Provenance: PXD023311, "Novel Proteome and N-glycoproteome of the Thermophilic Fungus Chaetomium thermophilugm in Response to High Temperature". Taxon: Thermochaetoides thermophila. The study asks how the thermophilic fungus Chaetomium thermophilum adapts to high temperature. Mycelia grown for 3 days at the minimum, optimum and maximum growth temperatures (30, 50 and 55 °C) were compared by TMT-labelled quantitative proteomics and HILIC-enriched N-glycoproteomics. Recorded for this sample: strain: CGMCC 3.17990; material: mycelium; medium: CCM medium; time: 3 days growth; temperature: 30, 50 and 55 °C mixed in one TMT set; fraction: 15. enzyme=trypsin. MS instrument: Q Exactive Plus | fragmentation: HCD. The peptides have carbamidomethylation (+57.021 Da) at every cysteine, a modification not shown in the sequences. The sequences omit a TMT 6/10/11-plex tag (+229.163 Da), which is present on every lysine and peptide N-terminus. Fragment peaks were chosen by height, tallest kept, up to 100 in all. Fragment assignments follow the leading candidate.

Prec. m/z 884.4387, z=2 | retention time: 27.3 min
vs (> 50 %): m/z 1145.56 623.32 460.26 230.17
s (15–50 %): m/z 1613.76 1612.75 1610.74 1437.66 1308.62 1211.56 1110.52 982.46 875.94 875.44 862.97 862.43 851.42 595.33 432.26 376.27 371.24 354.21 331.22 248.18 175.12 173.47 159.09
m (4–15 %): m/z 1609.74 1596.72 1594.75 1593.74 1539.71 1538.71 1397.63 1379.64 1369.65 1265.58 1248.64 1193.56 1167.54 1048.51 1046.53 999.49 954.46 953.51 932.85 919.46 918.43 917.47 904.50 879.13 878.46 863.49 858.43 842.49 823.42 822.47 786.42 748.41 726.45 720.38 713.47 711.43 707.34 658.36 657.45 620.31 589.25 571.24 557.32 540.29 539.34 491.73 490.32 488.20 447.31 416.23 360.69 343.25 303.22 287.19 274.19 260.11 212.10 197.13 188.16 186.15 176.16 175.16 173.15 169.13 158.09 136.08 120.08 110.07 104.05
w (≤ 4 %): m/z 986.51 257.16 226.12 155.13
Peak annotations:
* 175.12 = y1 +R
* 274.19 = y2 +V
* 371.24 = y3 +P
* 557.32 = y4 +W
* 658.36 = y5 +T
* 786.42 = y6 +Q
* 917.47 = y7 +M
* 1048.51 = y8 +M
* 1145.56 = y9 +P
* 1308.62 = y10 +Y
* 1437.66 = y11 +E
* 331.22 = b1 +T
* 460.26 = b2 +E
* 623.32 = b3 +Y
* 720.38 = b4 +P
* 851.42 = b5 +M
* 982.46 = b6 +M
* 1110.52 = b7 +Q
* 1211.56 = b8 +T
* 1397.63 = b9 +W
* 158.09 = y1-NH3
* 257.16 = y2-NH3
* 354.21 = y3-NH3
* 540.29 = y4-NH3
* 1193.56 = b8-H2O
* 1379.64 = b9-H2O
* 303.22 = a1
* 432.26 = a2
* 595.33 = a3
* 823.42 = a5
* 954.46 = a6
* 1369.65 = a9
* 875.44 = precursor-H2O++
* 169.13 = int(PV-CO)
* 197.13 = int(PV)
* 260.11 = int(MQ)
* 488.20 = int(PMMQ)
* 589.25 = int(PMMQT)
* 104.05 = Imm-M
* 136.08 = Imm-Y
* 159.09 = Imm-W
* 230.17 = whole tag
* 875.94 = precursor-H2O++ M+1
Proposed peptide: TEYPMMQTWPVR (prob. 0.99)
Mods: only the fixed ones
Formula: C77[13C]4H123N18[15N]O21S2
Mass error: -3.3 ppm
Intensity explained: 64%
Backbone bonds with an ion: 11 of 11
From protein: V-type proton ATPase catalytic subunit A (CTHT_0027860, G0S792)
Protein positions: 399-410
Protein's organism: Chaetomium thermophilum
Observed mass: 1766.863 Da
Order not fixed by the main ion series: none